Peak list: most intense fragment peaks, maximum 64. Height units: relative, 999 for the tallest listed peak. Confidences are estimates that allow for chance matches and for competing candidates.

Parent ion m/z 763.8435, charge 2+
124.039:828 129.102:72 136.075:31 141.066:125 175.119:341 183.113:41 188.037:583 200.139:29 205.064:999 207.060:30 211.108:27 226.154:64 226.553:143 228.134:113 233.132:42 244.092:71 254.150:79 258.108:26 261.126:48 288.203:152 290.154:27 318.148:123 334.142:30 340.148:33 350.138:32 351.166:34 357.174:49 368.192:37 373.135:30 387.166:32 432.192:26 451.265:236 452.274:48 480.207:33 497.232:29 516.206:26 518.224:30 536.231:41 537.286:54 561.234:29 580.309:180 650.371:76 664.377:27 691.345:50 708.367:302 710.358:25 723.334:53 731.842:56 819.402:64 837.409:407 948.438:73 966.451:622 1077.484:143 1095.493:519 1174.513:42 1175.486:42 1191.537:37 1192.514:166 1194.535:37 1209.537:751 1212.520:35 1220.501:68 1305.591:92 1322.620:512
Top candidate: GM[Oxidation]LNEEEQEYIR
Match confidence: 0.99
PTMs: oxidation on M2
Theoretical neutral mass: 1525.6719 Da
Intensity explained: 72%
Protein: Valine--tRNA ligase (valS, H9UBI1)
Position in protein: 750-761
Organism: Fervidobacterium pennivorans
Ions assigned: {"b2": 205.064, "y9": 1209.537, "y7": 966.451, "y8": 1095.493, "y10": 1322.620, "y6": 837.409, "y1": 175.119, "y5": 708.367, "y3": 451.265, "y4": 580.309, "y9-NH3": 1192.514, "y2": 288.203, "y8-H2O": 1077.484, "b2-CH4SO": 141.066, "b3": 318.148, "internal-LN": 228.134, "y10-NH3": 1305.591, "b3-CH4SO": 254.150, "y7-H2O": 948.438, "internal-NE": 244.092, "y6-H2O": 819.402, "p-CH4SO 2+": 731.842, "y5-NH3": 691.345, "internal-LNE": 357.174, "internal-M[Oxidation]L": 261.126, "b10-CH4SO": 1175.486, "internal-M[Oxidation]L-CO": 233.132, "y9-H2O": 1191.537, "b4-CH4SO": 368.192, "immonium Y": 136.075, "internal-NEE": 373.135, "b5": 561.234, "internal-LN-CO": 200.139, "b5-CH4SO": 497.232, "a3": 290.154, "internal-EQ": 258.108, "b4": 432.192}

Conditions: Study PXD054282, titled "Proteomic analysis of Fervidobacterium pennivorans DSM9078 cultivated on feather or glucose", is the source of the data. Taxonomy: Fervidobacterium pennivorans DSM 9078. The sample: strain: DSM 9078; genome: CP003260. Protein digestion was performed with trypsin. Instrument of acquisition: Orbitrap Exploris 480.